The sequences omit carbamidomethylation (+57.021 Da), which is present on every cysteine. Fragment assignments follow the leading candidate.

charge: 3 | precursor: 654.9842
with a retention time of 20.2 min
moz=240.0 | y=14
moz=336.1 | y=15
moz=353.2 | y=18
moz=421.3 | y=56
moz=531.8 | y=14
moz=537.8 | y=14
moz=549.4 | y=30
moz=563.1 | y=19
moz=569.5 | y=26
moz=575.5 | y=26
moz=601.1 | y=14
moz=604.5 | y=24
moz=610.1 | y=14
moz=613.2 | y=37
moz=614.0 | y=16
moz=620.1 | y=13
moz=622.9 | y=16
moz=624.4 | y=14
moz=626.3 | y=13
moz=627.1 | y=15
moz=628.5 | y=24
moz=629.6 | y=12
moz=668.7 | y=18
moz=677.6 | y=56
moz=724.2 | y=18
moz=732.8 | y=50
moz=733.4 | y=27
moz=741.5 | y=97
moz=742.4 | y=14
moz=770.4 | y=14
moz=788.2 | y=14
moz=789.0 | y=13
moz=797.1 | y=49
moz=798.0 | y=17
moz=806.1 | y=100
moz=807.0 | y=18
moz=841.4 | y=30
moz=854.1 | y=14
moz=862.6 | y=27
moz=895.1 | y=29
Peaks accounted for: 240.0 b2; 336.1 b3-NH3; 353.2 b3; 537.8 y12+++; 549.4 y8++; 610.1 b5; 613.2 y9++; 624.4 b10-H2O++; 677.6 y10++; 741.5 y11++; 797.1 y12-H2O++; 806.1 y12++; 862.6 y13++; 895.1 b14++
ID: [Gln->pyro-Glu]-QQLEQQQRENEEHKR
Match probability: 99%
Mods: cyclisation to pyroglutamate on the N-terminus | Molecular formula: C79H127N29O30 | Precursor mass error: +0.2 ppm | Intensity explained: 49% | Neutral mass: 1961.931 Da | Stretches of unproven order: Q1-Q2, R8-K14

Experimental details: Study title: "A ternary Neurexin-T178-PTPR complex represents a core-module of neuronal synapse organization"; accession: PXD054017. Organisms in this study: Mus musculus and Rattus norvegicus. Conditions of this sample: material: brain membrane fraction; genotype: NRX3 knockout; treatment: affinity purification with anti-NRX3; method: Orbitrap Elite, CID top10. The proteins had been digested by trypsin. Which fragmentation method? CID. Fragments were measured at unit resolution, so match them within 0.5 m/z.